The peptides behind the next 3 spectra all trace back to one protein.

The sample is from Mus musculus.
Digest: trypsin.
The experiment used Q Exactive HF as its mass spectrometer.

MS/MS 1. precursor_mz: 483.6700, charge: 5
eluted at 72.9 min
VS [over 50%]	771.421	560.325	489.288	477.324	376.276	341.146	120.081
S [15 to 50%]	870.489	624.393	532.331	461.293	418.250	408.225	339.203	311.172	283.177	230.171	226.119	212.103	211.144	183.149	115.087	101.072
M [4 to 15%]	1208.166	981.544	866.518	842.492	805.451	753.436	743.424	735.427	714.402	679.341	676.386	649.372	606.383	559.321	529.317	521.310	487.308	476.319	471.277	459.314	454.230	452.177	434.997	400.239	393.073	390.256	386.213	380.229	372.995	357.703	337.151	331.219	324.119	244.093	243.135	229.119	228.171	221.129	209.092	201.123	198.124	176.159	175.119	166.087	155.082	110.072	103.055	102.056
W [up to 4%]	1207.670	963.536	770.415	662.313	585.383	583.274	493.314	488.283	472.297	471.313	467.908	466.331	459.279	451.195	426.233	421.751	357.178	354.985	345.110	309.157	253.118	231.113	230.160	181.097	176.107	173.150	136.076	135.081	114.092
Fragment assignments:
| m/z | ion |
|---|---|
| 376.28 | y(1) |
| 477.32 | y(2) |
| 624.39 | y(3) |
| 753.44 | y(4) |
| 866.52 | y(5) |
| 981.54 | y(6) |
| 963.54 | y(16)++ |
| 331.22 | b(1) |
| 418.25 | b(2) |
| 489.29 | b(3) |
| 560.33 | b(4) |
| 714.40 | b(6) |
| 771.42 | b(7) |
| 870.49 | b(8) |
| 459.31 | y(2)-H2O |
| 230.16 | y(2)-H2O++ |
| 606.38 | y(3)-H2O |
| 735.43 | y(4)-H2O |
| 400.24 | b(2)-H2O |
| 471.28 | b(3)-H2O |
| 390.26 | a(2) |
| 461.29 | a(3) |
| 532.33 | a(4) |
| 743.42 | a(7) |
| 842.49 | a(8) |
| 805.45 | precursor+++ |
| 1207.67 | precursor++ |
| 155.08 | internal PG |
| 183.15 | internal PL-CO |
| 198.12 | internal QP-CO |
| 201.12 | internal DL-CO |
| 211.14 | internal PL |
| 212.10 | internal PGG |
| 226.12 | internal QP |
| 229.12 | internal DL |
| 243.14 | internal LE |
| 244.09 | internal QD |
| 311.17 | internal PGGV |
| 339.20 | internal PLQ |
| 341.15 | internal PQD |
| 357.18 | internal QDL |
| 408.23 | internal PGGVP |
| 454.23 | internal PQDL |
| 521.31 | internal PGGVPL |
| 583.27 | internal PQDLE |
| 679.34 | internal PLQPQD |
| 101.07 | immonium Q |
| 102.06 | immonium E |
| 120.08 | immonium F |
| 230.17 | cleaved tag |
| 1208.17 | precursor++ 13C |
Candidate: (+229.16)-TSAAPGGVPLQPQDLEFTK(+229.16)
Chance of being right: 90%

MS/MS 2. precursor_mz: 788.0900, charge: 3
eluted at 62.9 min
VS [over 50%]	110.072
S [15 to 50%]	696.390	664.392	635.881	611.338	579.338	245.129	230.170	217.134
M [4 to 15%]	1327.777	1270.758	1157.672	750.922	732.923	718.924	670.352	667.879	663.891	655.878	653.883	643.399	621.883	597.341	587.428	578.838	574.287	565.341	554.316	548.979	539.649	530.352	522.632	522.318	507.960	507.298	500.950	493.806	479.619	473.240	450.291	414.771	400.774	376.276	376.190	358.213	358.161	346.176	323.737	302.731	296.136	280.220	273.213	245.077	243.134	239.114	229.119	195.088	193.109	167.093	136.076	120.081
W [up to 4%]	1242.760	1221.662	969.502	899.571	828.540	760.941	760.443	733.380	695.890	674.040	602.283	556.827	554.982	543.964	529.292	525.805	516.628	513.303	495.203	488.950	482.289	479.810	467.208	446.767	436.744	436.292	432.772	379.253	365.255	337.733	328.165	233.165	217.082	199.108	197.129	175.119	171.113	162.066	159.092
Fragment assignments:
| m/z | ion |
|---|---|
| 733.38 | y(6) |
| 587.43 | b(1) |
| 337.73 | b(2)++ |
| 446.77 | b(4)++ |
| 482.29 | b(5)++ |
| 525.81 | b(6)++ |
| 554.32 | b(7)++ |
| 1221.66 | b(8) |
| 611.34 | b(8)++ |
| 667.88 | b(9)++ |
| 696.39 | b(10)++ |
| 243.13 | y(2)-H2O |
| 358.16 | y(3)-H2O |
| 828.54 | b(4)-CH4SO |
| 899.57 | b(5)-CH4SO |
| 1157.67 | b(8)-CH4SO |
| 1270.76 | b(9)-CH4SO |
| 1327.78 | b(10)-CH4SO |
| 296.14 | internal GHT |
| 328.17 | internal TPF-H2O |
| 346.18 | internal TPF |
| 358.21 | internal PFL |
| 376.19 | internal FLD |
| 473.24 | internal PFLD |
| 602.28 | internal PFLDE |
| 110.07 | immonium H |
| 120.08 | immonium F |
| 230.17 | cleaved tag |
Candidate: (+229.16)-K(+229.16)SM(+15.99)AASGNLGHTPFLDEL
Chance of being right: 99%

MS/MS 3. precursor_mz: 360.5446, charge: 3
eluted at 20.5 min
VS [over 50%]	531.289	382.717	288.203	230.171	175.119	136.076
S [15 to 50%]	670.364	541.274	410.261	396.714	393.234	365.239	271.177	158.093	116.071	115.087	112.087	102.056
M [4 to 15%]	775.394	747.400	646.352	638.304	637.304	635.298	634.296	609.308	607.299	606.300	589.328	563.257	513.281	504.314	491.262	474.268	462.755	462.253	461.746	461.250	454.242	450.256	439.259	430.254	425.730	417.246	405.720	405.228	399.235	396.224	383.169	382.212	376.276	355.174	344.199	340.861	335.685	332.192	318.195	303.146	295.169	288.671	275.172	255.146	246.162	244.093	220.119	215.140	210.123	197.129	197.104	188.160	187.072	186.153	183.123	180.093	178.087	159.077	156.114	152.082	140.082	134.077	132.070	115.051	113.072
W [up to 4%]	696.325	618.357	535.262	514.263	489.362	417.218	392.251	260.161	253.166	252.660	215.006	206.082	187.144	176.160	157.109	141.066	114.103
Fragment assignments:
| m/z | ion |
|---|---|
| 175.12 | y(1) |
| 288.20 | y(2) |
| 417.25 | y(3) |
| 474.27 | y(4) |
| 531.29 | y(5) |
| 344.20 | y(6)++ |
| 393.23 | b(1) |
| 275.17 | b(2)++ |
| 332.19 | b(4)++ |
| 396.71 | b(5)++ |
| 157.11 | y(1)-H2O |
| 158.09 | y(1)-NH3 |
| 271.18 | y(2)-NH3 |
| 399.24 | y(3)-H2O |
| 513.28 | y(5)-H2O |
| 514.26 | y(5)-NH3 |
| 670.36 | y(6)-NH3 |
| 335.69 | y(6)-NH3++ |
| 589.33 | b(3)-NH3 |
| 295.17 | b(3)-NH3++ |
| 646.35 | b(4)-NH3 |
| 775.39 | b(5)-NH3 |
| 365.24 | a(1) |
| 115.05 | internal GG |
| 159.08 | internal GE-CO |
| 187.07 | internal GE |
| 244.09 | internal GGE |
| 102.06 | immonium E |
| 112.09 | immonium R-NH3 |
| 136.08 | immonium Y |
| 230.17 | cleaved tag |
Candidate: (+229.16)-YRGGEIR
Chance of being right: 99%

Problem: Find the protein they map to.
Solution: Cytochrome b-c1 complex subunit 2, mitochondrial (Uqcrc2, Q9DB77).

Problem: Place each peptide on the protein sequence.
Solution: TSAAPGGVPLQPQDLEFTK (24-42), YRGGEIR (253-259), KSMAASGNLGHTPFLDEL (436-453).

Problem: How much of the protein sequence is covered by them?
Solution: 10% of the sequence (44 out of 453 residues).